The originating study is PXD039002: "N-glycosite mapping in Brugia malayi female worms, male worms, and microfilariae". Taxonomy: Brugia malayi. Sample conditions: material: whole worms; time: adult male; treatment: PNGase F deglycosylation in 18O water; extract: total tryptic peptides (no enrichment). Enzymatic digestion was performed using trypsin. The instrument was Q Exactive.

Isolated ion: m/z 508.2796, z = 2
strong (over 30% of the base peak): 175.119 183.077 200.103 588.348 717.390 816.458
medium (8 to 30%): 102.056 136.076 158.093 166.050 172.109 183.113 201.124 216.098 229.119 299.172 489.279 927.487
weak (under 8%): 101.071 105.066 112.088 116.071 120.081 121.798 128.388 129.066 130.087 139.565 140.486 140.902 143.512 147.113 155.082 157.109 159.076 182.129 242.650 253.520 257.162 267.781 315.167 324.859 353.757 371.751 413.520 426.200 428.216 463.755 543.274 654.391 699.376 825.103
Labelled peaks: 175.119 y1 +R, 489.279 y4 +SQV, 588.348 y5 +V, 717.390 y6 +E, 816.458 y7 +V, 200.103 b2 +AQ, 299.172 b3 +V, 428.216 b4 +E, 157.109 y1-H2O, 158.093 y1-NH3, 257.162 y2-NH3, 699.376 y6-H2O, 927.487 y8-NH3, 463.755 y8-H2O^2+, 183.077 b2-NH3, 172.109 a2, 201.124 VE-CO internal, 216.098 SQ internal, 229.119 VE internal, 315.167 VSQ internal, 101.071 Q immonium, 102.056 E immonium, 112.088 R-NH3 immonium
ID: AQVEVSQVR
Confidence: confident
Mods: none; Theoretical neutral mass: 1014.5458 Da; Share of listed intensity explained: 77%; Backbone bonds with an ion: 5 of 8; Measured neutral mass: 1014.545 Da; Order not shown by the fragments: A1-Q2, S6-V8